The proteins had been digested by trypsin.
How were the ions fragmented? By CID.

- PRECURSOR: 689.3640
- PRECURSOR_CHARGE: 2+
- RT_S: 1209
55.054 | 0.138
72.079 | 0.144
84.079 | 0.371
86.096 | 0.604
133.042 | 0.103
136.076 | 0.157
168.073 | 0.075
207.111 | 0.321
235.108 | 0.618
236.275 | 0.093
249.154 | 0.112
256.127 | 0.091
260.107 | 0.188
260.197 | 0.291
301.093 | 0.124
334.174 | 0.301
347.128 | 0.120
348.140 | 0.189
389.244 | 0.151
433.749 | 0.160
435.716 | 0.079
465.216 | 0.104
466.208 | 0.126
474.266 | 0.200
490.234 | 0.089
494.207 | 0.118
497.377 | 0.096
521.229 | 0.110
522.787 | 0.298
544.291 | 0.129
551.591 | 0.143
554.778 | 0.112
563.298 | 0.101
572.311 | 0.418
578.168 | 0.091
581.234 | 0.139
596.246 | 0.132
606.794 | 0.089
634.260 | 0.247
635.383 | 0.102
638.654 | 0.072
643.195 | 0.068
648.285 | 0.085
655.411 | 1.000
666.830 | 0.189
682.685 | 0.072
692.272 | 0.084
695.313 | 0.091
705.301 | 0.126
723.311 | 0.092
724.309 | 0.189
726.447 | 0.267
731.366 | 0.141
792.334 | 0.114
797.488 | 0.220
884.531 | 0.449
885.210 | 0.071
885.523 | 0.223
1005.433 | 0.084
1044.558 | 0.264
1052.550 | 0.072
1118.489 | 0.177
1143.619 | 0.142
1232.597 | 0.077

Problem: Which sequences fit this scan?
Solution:
1. SFVC(cam)SAAPGGALLK (99%)

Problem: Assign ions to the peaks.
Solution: y2+ +LK at 260.197, y7+ at 655.411, y8+ +A at 726.447, y9+ +A at 797.488, y10+ +S at 884.531, y11+ +C(cam) at 1044.558, y11++ at 522.787, y12+ +V at 1143.619, y12++ at 572.311, b2+ +SF at 235.108, b3+ +V at 334.174, b4+ +C(cam) at 494.207, b5+ +S at 581.234, b7+ +AA at 723.311, b11+ at 1005.433, y12-H2O++ at 563.298, b6-H2O+ at 634.260, b7-H2O+ at 705.301, a2+ at 207.111, a4+ at 466.208, a7+ at 695.313, internal VC(cam) at 260.107, immonium V at 72.079, immonium L/I at 86.096, immonium C(cam) at 133.042

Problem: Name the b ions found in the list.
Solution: b2, b3, b4, b5, b7 and b11.

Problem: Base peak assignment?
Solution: m/z 655.411: y7+, the last 7 residues (PGGALLK), charge 1+.